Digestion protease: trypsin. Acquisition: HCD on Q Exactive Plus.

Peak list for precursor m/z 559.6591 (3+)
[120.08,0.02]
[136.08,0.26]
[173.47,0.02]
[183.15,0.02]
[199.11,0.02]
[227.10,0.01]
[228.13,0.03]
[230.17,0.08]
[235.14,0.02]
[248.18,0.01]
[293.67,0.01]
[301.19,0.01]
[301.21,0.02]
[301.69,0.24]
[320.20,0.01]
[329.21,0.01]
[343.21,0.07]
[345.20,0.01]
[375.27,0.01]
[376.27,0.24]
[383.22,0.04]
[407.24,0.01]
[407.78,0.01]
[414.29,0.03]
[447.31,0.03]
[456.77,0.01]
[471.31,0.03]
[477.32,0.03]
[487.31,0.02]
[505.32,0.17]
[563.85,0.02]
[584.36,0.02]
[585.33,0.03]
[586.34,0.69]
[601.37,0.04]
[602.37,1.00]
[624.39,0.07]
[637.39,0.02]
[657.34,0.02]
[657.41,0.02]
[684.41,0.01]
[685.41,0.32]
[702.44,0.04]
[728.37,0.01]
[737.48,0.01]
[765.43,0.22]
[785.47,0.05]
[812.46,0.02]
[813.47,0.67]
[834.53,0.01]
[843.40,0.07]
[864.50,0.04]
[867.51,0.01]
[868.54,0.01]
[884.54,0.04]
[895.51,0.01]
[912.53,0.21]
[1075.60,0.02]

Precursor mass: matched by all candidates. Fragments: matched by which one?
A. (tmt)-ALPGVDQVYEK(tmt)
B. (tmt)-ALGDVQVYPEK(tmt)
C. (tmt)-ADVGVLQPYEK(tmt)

B, namely (tmt)-ALGDVQVYPEK(tmt).

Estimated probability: 99%
Identified fragments: 136.08 (imm. Y) | 199.11 (internal-PE-CO) | 227.10 (internal-PE) | 228.13 (internal-VQ) | 230.17 (whole tag) | 301.21 (b1+) | 301.69 (y3++) | 376.27 (y1+) | 383.22 (y4++) | 414.29 (b2+) | 471.31 (b3+) | 487.31 (y2-H2O+) | 505.32 (y2+) | 584.36 (y3-H2O+) | 586.34 (b4+) | 602.37 (y3+) | 657.41 (a5+) | 685.41 (b5+) | 765.43 (y4+) | 785.47 (a6+) | 813.47 (b6+) | 864.50 (y5+) | 884.54 (a7+) | 895.51 (b7-NH3+) | 912.53 (b7+) | 1075.60 (b8+)
Probable second peptide in the scan: (tmt)-DPTNADPIFTK(tmt), 3+, precursor 559.65. Ions: 477.32 (y2+) | 624.39 (y3+) | 657.34 (b4+) | 728.37 (b5+) | 737.48 (y4+) | 834.53 (y5+) | 843.40 (b6+)